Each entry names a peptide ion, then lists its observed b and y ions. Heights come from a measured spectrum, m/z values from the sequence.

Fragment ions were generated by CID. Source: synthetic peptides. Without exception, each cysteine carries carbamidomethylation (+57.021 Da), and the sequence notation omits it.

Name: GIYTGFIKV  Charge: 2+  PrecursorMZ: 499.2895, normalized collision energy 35
171.113 11 b2+
246.181 20 y2+
334.176 8 b3+
359.265 3 y3+
414.237 31 y7++
435.224 11 b4+
440.750 100 b8++
506.334 2 y4+
563.355 10 y5+
639.314 4 b6+
664.403 8 y6+
752.398 20 b7+
827.466 10 y7+
880.493 9 b8+

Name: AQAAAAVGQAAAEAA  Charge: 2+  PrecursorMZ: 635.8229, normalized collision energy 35
200.103 3 b2+
271.140 6 b3+
290.135 4 y3+
342.177 10 b4+
361.172 9 y4+
413.214 17 b5+
432.209 6 y5+
484.251 31 b6+
503.246 14 y6+
583.320 100 b7+
688.326 91 y8+
768.400 16 b9+
787.394 36 y9+
839.437 12 b10+
858.432 27 y10+
910.474 25 b11+
929.469 25 y11+
981.511 18 b12+
1000.506 6 y12+
1110.554 34 b13+

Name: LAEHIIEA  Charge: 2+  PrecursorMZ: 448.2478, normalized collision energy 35
185.128 3 b2+
219.098 12 y2+
332.182 3 y3+
339.203 6 b6++
356.187 1 y6++
403.724 100 b7++
564.314 9 b5+
677.398 54 b6+
711.367 6 y6+
782.404 1 y7+
806.441 27 b7+

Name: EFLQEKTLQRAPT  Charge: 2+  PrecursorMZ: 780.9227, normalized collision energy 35
277.118 16 b2+
288.155 6 y3+
343.203 3 y6++
388.203 3 b6++
390.202 10 b3+
444.257 52 y4+
457.775 13 y8++
518.261 19 b4+
522.296 10 y9++
572.315 68 y5+
586.325 26 y10++
637.349 58 b10++
642.867 52 y11++
647.304 32 b5+
672.867 100 b11++
685.399 94 y6+
716.401 90 y12++
721.394 84 b12++
786.447 84 y7+
876.446 23 b7+
914.542 100 y8+
989.530 19 b8+
1043.584 81 y9+
1117.589 23 b9+
1171.643 32 y10+
1273.690 19 b10+
1284.727 6 y11+
1344.727 42 b11+

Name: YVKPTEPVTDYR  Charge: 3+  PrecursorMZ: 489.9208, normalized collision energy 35
169.595 2 y2++
263.139 9 b2+
277.632 5 y4++
338.182 22 y2+
359.692 16 b6++
375.693 100 y6++
391.234 1 b3+
408.219 31 b7++
453.209 8 y3+
457.753 49 b8++
508.277 4 b9++
539.264 3 y9++
554.257 49 y4+
565.790 7 b10++
589.334 1 b5+
603.312 23 y10++
652.846 3 y11++
653.325 7 y5+
718.377 47 b6+
750.378 13 y6+
815.430 1 b7+
914.498 2 b8+

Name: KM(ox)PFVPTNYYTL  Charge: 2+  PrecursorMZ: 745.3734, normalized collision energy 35
233.150 4 y2+
276.138 4 b2+
358.694 1 b6++
373.190 2 b3+
396.213 4 y3+
520.259 7 b4+
547.771 9 b9++
559.276 3 y4+
619.327 83 b5+
629.302 20 b10++
673.319 3 y5+
679.826 54 b11++
716.380 22 b6+
774.367 1 y6+
817.428 3 b7+
871.420 100 y7+
931.471 10 b8+
970.488 9 y8+
1094.534 17 b9+
1117.556 3 y9+
1214.609 13 y10+
1257.597 23 b10+
1361.645 2 y11+

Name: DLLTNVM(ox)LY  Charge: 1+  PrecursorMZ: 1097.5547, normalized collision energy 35
442.201 8 y3+
443.250 1 b4+
541.269 8 y4+
557.293 7 b5+
655.312 6 y5+
656.361 41 b6+
756.360 19 y6+
803.397 36 b7+
869.444 16 y7+
916.481 100 b8+

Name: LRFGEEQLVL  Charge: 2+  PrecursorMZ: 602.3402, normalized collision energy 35
231.170 4 y2+
270.192 2 b2+
430.717 2 b7++
472.313 1 y4+
487.259 27 b8++
536.793 100 b9++
545.798 1 y9++
732.367 1 b6+
860.426 4 b7+
934.488 2 y8+
973.510 16 b8+
1072.579 3 b9+

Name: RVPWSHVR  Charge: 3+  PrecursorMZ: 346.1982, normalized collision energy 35
175.119 14 y1+
177.118 1 b3++
206.127 30 y3++
249.643 20 y4++
256.177 100 b2+
270.158 71 b4++
274.187 33 y2+
313.674 3 b5++
353.230 5 b3+
382.204 12 b6++
391.209 11 y6++
411.246 69 y3+
431.738 4 b7++
440.743 4 y7++
498.278 48 y4+
539.309 24 b4+
626.341 10 b5+
684.358 2 y5+